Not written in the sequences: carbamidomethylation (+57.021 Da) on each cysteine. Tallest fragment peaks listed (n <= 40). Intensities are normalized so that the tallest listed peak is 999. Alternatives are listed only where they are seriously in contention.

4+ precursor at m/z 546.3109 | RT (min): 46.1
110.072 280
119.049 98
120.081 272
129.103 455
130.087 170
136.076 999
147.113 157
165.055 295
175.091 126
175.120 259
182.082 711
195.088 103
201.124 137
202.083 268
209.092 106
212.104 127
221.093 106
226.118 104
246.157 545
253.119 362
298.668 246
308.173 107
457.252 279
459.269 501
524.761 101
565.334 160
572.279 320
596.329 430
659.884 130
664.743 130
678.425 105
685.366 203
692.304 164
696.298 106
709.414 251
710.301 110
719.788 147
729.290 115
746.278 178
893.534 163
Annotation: y1 +R = 175.120 | y4 +GLN = 459.269 | y5 +H = 596.329 | y5++ = 298.668 | y6 +I = 709.414 | y8 +AL = 893.534 | y12++ = 659.884 | b2 +SN = 202.083 | int. LGH = 308.173 | immonium H = 110.072
First choice: SNLGHLNKPSIQALIHGLNR
Chance of being right: 90%
Mods: none
Formula: C95H160N32O27
Error: +0.7 ppm
Matched intensity: 27%
Taxon: Homo sapiens

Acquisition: Biological source: Homo sapiens. The spectra were recorded with HCD fragmentation.